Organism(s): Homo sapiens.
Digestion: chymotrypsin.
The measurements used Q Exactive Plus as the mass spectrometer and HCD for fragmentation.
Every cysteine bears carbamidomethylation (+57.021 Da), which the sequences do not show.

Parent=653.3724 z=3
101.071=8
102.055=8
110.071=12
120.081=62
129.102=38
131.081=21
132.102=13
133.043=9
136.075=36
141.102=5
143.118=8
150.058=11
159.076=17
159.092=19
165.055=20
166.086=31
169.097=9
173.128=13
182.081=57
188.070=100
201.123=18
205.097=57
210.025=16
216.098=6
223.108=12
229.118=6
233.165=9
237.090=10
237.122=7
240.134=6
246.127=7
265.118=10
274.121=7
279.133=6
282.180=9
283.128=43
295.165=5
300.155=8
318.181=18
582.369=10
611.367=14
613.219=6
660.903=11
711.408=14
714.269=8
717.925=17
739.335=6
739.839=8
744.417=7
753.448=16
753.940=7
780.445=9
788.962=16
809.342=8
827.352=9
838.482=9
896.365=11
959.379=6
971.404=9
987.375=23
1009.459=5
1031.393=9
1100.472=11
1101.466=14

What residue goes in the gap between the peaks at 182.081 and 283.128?
A gap of 101.047 fits threonine (T), residue mass 101.048.

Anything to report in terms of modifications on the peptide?
None.

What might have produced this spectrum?
VRNLVEKTPALVNAAVTY
Confidence: 0.99

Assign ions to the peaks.
102.055 -> E immonium, 120.081 -> b2-NH3++, 136.075 -> Y immonium, 182.081 -> y1, 265.118 -> y2-H2O, 282.180 -> internal PAL, 283.128 -> y2, 582.369 -> b5, 611.367 -> b11++, 660.903 -> b12++, 711.408 -> b6, 717.925 -> b13++, 753.448 -> b14++, 780.445 -> b15-NH3++, 788.962 -> b15++, 838.482 -> b16++

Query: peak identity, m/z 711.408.
Identity of m/z 711.408: b6 - the first 6 residues (VRNLVE), charge 1+.

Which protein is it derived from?
ATP synthase subunit g 2, mitochondrial (ATP5MGL, Q7Z4Y8), residues 5 to 22; it is shared, with other genes numbering 1.

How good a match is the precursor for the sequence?
Calculation gives m/z 653.3738, hence an error of -2.2 ppm.